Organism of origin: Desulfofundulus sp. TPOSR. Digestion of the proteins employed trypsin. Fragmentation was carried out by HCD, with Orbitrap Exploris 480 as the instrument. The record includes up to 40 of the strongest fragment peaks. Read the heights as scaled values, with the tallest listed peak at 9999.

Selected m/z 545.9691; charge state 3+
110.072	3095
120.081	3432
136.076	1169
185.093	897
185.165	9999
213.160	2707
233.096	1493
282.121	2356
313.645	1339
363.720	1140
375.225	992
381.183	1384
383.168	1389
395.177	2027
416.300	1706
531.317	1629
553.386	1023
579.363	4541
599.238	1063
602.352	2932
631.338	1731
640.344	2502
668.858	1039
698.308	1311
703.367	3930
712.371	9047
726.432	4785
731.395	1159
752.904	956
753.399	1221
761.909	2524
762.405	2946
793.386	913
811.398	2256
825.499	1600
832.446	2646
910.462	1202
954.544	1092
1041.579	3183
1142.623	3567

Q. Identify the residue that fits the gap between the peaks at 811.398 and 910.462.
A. Gap 99.064: valine (V), residue mass 99.068.

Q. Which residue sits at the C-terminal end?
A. Lysine, K.

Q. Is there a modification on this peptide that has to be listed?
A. No, nothing to report.

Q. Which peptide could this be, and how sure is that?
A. LVSGHTSEVFYIRK (0.99)

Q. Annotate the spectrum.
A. 416.300 [y3] | 579.363 [y4] | 726.432 [y5] | 363.720 [y5++] | 825.499 [y6] | 954.544 [y7] | 1041.579 [y8] | 1142.623 [y9] | 640.344 [y10++] | 668.858 [y11++] | 712.371 [y12++] | 761.909 [y13++] | 213.160 [b2] | 811.398 [b8] | 910.462 [b9] | 631.338 [y10-H2O++] | 703.367 [y12-H2O++] | 752.904 [y13-H2O++] | 753.399 [y13-NH3++] | 793.386 [b8-H2O] | 185.165 [a2] | 282.121 [SGH internal] | 383.168 [SGHT internal] | 110.072 [H immonium] | 120.081 [F immonium] | 136.076 [Y immonium] | 762.405 [y13++ isotope]

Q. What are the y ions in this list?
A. y3, y4, y5, y6, y7, y8, y9, y10, y11, y12 and y13.

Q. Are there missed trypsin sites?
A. 1 skipped, after R13.